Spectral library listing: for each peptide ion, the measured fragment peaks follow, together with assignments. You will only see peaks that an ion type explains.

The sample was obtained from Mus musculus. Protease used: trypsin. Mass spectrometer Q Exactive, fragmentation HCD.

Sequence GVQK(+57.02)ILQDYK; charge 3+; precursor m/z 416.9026
```
(101.071, 8) <imm. Q>
(129.102, 100) <a2>
(130.086, 11) <y1-NH3>
(136.075, 18) <imm. Y>
(147.112, 21) <y1>
(157.096, 11) <b2>
(242.148, 3) <int(LQ)>
(244.092, 4) <int(QD)>
(285.154, 3) <b3>
(292.164, 3) <y2-H2O>
(310.175, 34) <y2>
(314.181, 3) <int(QK(+57.02))>
(357.175, 4) <int(LQD)>
(407.156, 2) <int(QDY)>
(425.201, 8) <y3>
(427.265, 4) <int(QK(+57.02)I)>
(453.244, 2) <b4-NH3>
(535.250, 5) <y4-H2O>
(536.233, 7) <y4-NH3>
(537.799, 4) <y8-H2O^2>
(538.294, 5) <y8-NH3^2>
(553.259, 8) <y4>
(583.353, 4) <b5>
(666.344, 11) <y5>
(779.427, 7) <y6>
```
Conf.: 90%

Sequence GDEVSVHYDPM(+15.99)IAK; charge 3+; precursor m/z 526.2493
```
(110.071, 100) <imm. H>
(129.102, 70) <y1-H2O>
(130.086, 27) <y1-NH3>
(136.075, 53) <imm. Y>
(145.060, 58) <a2>
(147.112, 46) <y1>
(173.055, 75) <b2>
(201.123, 39) <y2-NH3>
(218.149, 37) <y2>
(302.097, 23) <b3>
(306.155, 17) <int(SVH-H2O)>
(324.166, 30) <int(SVH)>
(331.233, 13) <y3>
(416.154, 32) <int(HYD)>
(463.739, 28) <y8-CH4SO^2>
(495.739, 61) <y8^2>
(511.323, 60) <y5-CH4SO>
(575.321, 81) <y5>
(638.323, 12) <y11^2>
(789.408, 20) <y7-CH4SO>
(853.406, 28) <y7>
(990.470, 13) <y8>
```
Conf.: 90%
Not ruled out: GDEVSVHYDP(+15.99)MIAK, probability 10%

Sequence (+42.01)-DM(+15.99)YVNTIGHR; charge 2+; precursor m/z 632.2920
```
(110.071, 4) <imm. H>
(112.087, 5) <imm. R-NH3>
(130.049, 6) <a1>
(136.075, 20) <imm. Y>
(158.092, 6) <y1-NH3>
(175.118, 100) <y1>
(241.081, 14) <b2-CH4SO>
(287.069, 45) <b2-H2O>
(305.079, 44) <b2>
(312.176, 7) <y2>
(352.172, 6) <y3-NH3>
(369.198, 29) <y3>
(404.144, 7) <b3-CH4SO>
(440.147, 5) <a3>
(450.132, 13) <b3-H2O>
(468.142, 17) <b3>
(482.282, 16) <y4>
(583.329, 20) <y5>
(600.293, 5) <prec-CH4SO^2>
(680.347, 11) <y6-NH3>
(697.372, 86) <y6>
(779.414, 7) <y7-NH3>
(796.440, 54) <y7>
(942.480, 6) <y8-NH3>
(959.502, 51) <y8>
```
Conf.: 85%

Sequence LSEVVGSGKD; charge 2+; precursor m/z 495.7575
```
(72.081, 29) <imm. V>
(84.045, 18) <imm. E-H2O>
(84.081, 20) <imm. K-NH3>
(86.097, 100) <imm. L/I>
(102.055, 25) <imm. E>
(173.128, 25) <a2>
(183.112, 21) <b2-H2O>
(186.123, 21) <int(GK)>
(189.086, 4) <int(SE-CO)>
(199.070, 5) <int(SE-H2O)>
(201.122, 27) <b2>
(211.107, 6) <int(EV-H2O)>
(217.081, 12) <int(SE)>
(229.117, 7) <int(EV)>
(262.139, 9) <y2>
(273.155, 5) <int(SGK)>
(312.154, 15) <b3-H2O>
(316.149, 11) <int(SEV)>
(319.160, 11) <y3>
(330.162, 9) <b3>
(406.191, 11) <y4>
(463.213, 37) <y5>
(562.281, 31) <y6>
(661.349, 12) <y7>
(772.381, 3) <y8-H2O>
(790.389, 10) <y8>
(877.421, 12) <y9>
```
Conf.: 99%